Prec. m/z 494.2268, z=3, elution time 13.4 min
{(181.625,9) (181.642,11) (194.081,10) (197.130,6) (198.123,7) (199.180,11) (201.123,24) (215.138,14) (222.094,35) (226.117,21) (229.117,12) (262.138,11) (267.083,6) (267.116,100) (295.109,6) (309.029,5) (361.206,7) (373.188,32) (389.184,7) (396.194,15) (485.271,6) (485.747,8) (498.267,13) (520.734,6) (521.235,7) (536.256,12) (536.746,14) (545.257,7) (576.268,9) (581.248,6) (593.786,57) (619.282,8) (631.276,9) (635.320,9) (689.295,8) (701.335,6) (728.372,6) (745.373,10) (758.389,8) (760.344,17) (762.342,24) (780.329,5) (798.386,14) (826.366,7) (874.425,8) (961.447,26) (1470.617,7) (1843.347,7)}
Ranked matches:
- MYPQYYHHVDK | 99%
Modifications: none; Backbone bonds with an ion: 8 of 10; Source protein: CRAL-TRIO domain-containing protein YKL091C (YKL091C, P33324); Residues: 108-118; Precursor neutral mass: 1479.659 Da
Peak annotations:
- 198.123: int(PQ-CO)
- 226.117: int(PQ)
- 262.138: y2
- 267.116: a2
- 295.109: b2
- 361.206: y3
- 396.194: y9 3+
- 498.267: y4
- 536.256: y8-H2O 2+
- 536.746: y8-NH3 2+
- 545.257: y8 2+
- 593.786: y9 2+
- 635.320: y5
- 798.386: y6
- 961.447: y7

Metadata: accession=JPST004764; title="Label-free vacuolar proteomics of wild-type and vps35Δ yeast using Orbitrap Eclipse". Source organism: Saccharomyces cerevisiae. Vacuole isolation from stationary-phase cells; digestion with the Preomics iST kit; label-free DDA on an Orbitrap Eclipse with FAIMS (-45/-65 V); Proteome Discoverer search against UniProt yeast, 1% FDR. Sample conditions: strain: BY4741; material: isolated vacuoles; genotype: vps35 deletion; time: stationary phase. Cleavage enzyme: trypsin. The instrument in this experiment was Orbitrap Eclipse; ions were fragmented by HCD.